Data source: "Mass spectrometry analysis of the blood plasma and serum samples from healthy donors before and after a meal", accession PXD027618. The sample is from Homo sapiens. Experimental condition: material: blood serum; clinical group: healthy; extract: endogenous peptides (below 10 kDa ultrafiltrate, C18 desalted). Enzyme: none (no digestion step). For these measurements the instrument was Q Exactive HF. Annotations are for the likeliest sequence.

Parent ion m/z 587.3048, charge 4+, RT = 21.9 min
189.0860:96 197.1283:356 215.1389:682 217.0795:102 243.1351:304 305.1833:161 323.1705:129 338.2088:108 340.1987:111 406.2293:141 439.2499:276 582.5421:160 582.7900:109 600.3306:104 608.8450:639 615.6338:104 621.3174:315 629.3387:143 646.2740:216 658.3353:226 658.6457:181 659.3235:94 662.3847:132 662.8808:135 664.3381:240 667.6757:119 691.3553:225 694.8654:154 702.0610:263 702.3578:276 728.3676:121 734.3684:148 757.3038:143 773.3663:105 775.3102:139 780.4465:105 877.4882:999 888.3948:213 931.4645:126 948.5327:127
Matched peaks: 215.1389 (a2), 243.1351 (b2), 338.2088 (b3-18), 340.1987 (PNK internal), 406.2293 (y11^3), 439.2499 (y8^2), 582.7900 (p-18^4), 600.3306 (y11-17^2), 608.8450 (y11^2), 621.3174 (y17^3), 664.3381 (y18^3), 694.8654 (y13^2), 780.4465 (y7), 877.4882 (y8), 931.4645 (y17^2)
Best match: EILESEEKGDPNKPSGFRSVK (prob. 90%)
PTMs: none
Theoretical neutral mass: 2345.1863 Da
Precursor error: +1.6 ppm
Intensity explained: 52%
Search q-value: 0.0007
Organism: Homo sapiens